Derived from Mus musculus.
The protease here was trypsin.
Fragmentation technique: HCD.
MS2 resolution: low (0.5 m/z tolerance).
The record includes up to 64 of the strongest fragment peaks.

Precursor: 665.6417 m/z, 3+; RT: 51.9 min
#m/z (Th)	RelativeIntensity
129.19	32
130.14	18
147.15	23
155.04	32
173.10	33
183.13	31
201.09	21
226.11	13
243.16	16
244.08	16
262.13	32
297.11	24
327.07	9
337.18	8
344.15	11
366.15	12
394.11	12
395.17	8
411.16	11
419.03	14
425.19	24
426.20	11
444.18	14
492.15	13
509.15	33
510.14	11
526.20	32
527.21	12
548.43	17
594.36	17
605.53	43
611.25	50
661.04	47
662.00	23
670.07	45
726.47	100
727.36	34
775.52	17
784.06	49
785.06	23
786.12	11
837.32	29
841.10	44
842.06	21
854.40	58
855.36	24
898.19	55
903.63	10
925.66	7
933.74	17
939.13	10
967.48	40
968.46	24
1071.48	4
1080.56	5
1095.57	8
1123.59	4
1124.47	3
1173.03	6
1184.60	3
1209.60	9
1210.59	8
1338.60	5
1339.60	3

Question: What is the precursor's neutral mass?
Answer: The calculation (m/z − 1.00728) × 3 returns 1993.903 Da.

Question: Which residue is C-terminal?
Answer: Lysine, K.

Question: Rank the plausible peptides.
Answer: EANNDLENKIQDWYDK
Match confidence: 99%
Alternatives: none

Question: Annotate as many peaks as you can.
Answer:
129.19 y1-H2O
147.15 y1
173.10 a2
183.13 b2-H2O
201.09 b2
262.13 y2
297.11 b3-H2O
366.15 y8+++
411.16 b4-H2O
425.19 y3
526.20 b5-H2O
548.43 y8++
594.36 y4-NH3
605.53 y9++
611.25 y4
670.07 y10++
726.47 y11++ or y5
784.06 y12++
837.32 y6-NH3
841.10 y13++
854.40 y6
855.36 y6 13C
898.19 y14++
933.74 y15++
967.48 y7
968.46 y7 13C
1095.57 y8
1123.59 b10-H2O
1124.47 b10-H2O 13C
1209.60 y9
1210.59 y9 13C
1338.60 y10
1339.60 y10 13C

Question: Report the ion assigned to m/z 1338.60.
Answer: Assignment for m/z 1338.60: y10, i.e. the last 10 residues (ENKIQDWYDK), charge 1+.